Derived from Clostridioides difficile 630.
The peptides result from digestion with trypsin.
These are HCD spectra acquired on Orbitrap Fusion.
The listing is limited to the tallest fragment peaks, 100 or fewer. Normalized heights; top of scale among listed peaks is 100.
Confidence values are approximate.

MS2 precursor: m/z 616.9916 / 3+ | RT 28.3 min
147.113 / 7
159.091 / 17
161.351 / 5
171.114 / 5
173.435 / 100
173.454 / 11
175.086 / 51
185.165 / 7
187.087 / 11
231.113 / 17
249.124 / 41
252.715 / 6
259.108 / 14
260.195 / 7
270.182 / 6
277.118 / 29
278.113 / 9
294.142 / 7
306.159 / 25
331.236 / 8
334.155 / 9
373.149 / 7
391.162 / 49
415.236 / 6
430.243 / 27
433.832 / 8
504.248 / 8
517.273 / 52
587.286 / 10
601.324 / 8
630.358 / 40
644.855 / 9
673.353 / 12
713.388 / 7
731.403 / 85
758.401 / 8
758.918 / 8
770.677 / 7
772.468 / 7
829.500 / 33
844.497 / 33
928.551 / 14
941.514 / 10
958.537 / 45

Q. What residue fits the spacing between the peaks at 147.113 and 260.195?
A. Here the gap is 113.082, a match for leucine or isoleucine (L/I) with its residue mass of 113.084.

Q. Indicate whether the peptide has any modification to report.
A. No reportable modification.

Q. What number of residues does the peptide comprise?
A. A total of 18 residues.

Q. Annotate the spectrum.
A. 147.113 = y1, 260.195 = y2, 331.236 = y3, 772.468 = y7, 829.500 = y8, 928.551 = y9, 601.324 = y12^2, 644.855 = y13^2, 673.353 = y14^2, 758.401 = y16^2, 334.155 = b2, 306.159 = a2, 159.091 = immonium W

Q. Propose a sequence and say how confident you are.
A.
1. FWGLGSDGTVGANKQAIK, probability 99%

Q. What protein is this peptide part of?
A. Pyruvate:ferredoxin oxidoreductase (pfo, Q183B6), residues 421 to 438.

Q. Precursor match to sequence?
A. The mass error is 0.0 ppm, as the calculated m/z is 616.9916.